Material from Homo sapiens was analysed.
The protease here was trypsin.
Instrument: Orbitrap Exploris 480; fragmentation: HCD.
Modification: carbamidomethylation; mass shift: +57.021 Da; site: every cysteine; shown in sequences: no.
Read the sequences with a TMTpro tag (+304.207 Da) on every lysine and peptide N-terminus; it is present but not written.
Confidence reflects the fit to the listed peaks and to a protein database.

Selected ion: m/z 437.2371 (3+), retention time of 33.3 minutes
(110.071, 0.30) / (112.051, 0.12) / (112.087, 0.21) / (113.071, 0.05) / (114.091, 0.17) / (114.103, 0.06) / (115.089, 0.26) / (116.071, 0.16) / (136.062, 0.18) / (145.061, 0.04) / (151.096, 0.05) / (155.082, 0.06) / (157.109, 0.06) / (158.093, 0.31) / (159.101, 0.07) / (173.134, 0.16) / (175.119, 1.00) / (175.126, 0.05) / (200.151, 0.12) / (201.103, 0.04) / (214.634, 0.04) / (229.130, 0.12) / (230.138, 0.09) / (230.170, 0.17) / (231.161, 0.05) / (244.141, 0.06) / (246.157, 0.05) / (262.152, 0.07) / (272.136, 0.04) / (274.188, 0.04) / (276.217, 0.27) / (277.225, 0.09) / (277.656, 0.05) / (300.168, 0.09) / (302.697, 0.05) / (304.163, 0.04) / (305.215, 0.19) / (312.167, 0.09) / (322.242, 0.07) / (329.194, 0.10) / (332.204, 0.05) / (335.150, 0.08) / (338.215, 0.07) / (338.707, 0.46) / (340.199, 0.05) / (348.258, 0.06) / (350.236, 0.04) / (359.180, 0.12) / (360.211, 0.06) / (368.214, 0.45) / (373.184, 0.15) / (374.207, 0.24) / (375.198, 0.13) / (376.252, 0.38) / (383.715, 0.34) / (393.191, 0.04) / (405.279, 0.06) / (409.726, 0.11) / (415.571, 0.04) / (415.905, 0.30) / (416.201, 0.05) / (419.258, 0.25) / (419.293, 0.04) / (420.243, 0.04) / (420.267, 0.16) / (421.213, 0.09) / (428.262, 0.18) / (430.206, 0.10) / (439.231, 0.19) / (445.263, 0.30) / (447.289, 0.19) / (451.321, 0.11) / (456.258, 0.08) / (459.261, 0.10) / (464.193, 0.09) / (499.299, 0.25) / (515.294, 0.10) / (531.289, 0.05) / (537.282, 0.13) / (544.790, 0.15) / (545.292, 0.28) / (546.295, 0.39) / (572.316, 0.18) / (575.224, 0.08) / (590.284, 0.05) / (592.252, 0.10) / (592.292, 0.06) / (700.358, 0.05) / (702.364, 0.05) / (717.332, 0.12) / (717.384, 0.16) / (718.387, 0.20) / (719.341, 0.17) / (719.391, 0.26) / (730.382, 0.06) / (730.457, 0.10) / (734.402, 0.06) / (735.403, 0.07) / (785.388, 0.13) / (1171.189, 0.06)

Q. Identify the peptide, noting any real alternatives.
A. RGNDAVM(ox)AR (99%)

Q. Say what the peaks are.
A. R-NH3 immonium 112.087, y1-H2O 157.109, y1-NH3 158.093, y1 175.119, y2-NH3 229.130, b1(2+) 231.161, y2 246.157, intact tag 305.215, y3-CH4SO 329.194, b4(2+) 374.207, y3 393.191, b5(2+) 409.726, parent-CH4SO(3+) 415.905, y4-CH4SO 428.262, b6(2+) 459.261, y5-CH4SO 499.299, b4-NH3 730.382, y8-CH4SO 785.388

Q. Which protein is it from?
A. Cytoplasmic aconitate hydratase (ACO1, P21399), residues 713 to 721.